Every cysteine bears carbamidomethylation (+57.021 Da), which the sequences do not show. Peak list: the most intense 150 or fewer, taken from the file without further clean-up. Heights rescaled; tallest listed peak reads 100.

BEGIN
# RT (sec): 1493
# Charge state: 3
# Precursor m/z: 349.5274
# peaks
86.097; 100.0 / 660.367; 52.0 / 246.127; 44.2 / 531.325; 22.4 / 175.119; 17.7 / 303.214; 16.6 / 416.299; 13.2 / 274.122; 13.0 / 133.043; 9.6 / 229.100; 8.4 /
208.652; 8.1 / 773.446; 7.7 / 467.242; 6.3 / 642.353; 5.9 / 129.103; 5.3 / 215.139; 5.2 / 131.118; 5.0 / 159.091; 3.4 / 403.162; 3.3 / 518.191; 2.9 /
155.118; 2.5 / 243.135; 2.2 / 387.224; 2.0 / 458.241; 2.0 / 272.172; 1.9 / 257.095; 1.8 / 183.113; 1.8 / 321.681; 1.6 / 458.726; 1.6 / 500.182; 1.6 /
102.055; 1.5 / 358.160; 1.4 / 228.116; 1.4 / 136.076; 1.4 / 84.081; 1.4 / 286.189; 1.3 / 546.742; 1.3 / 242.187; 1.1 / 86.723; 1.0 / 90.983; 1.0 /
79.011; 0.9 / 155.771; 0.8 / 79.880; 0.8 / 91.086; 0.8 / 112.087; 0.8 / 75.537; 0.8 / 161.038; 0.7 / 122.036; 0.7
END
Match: ICLEDIKR (high)
Chemical formula: C44H79N13O14S; Monoisotopic mass: 1045.5590 Da; Share of listed intensity explained: 88%; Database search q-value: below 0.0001; Protein's organism: Sordaria macrospora; Precursor neutral mass: 1045.560 Da
Annotated peaks:
- Imm-K-NH3, 84.081
- Imm-L/I, 86.097
- Imm-E, 102.055
- Imm-R-NH3, 112.087
- Imm-C(cam), 133.043
- y1, 175.119
- y3(2+), 208.652
- internal LE-CO, 215.139
- internal IK, 242.187
- internal LE, 243.135
- a2, 246.127
- b2, 274.122
- y2-NH3, 286.189
- y2, 303.214
- y5-H2O(2+), 321.681
- internal LED, 358.160
- internal CLE, 403.162
- y3, 416.299
- y7-H2O(2+), 458.241
- y7-NH3(2+), 458.726
- y7(2+), 467.242
- internal CLED, 518.191
- y4, 531.325
- y5-H2O, 642.353
- y5, 660.367
- y6, 773.446

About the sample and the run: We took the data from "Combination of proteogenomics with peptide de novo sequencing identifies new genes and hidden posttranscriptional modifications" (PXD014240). In terms of species, the sample is from Sordaria macrospora. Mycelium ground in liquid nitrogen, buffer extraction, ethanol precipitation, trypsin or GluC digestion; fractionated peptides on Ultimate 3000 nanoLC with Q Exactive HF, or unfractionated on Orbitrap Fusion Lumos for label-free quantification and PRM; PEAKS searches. Conditions of this sample: strain: R19027 (wild type); genotype: wild type; genome: PRJNA391581; material: mycelium; time: 7 days; medium: BMM liquid medium; method: trypsin digestion, pH 8. The digestion used trypsin.